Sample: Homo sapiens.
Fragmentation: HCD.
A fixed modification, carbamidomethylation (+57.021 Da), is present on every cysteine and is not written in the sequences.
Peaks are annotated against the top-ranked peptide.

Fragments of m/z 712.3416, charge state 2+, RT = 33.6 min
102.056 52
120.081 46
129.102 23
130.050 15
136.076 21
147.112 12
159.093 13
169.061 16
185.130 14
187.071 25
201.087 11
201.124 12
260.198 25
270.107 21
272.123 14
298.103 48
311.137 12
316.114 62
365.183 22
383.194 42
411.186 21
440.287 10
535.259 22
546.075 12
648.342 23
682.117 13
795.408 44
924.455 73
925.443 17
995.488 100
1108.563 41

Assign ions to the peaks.
147.112 is y1 +K | 260.198 is y2 +I | 535.259 is y4 +CD | 648.342 is y5 +L | 795.408 is y6 +F | 924.455 is y7 +Q[+0.9840] | 995.488 is y8 +A | 1108.563 is y9 +I | 187.071 is b2 +EG | 316.114 is b3 +E | 129.102 is y1-H2O | 169.061 is b2-H2O | 298.103 is b3-H2O | 411.186 is b4-H2O | 102.056 is a1 | 185.130 is int IA | 201.087 is int AQ[+0.9840] | 120.081 is immonium F

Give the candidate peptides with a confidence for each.
EGEIAQ[+0.9840]FLCDIK - 99%

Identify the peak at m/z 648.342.
m/z 648.342 is assigned as y5, that is, the last 5 residues (LCDIK), charge 1+.

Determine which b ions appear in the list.
b2 and b3.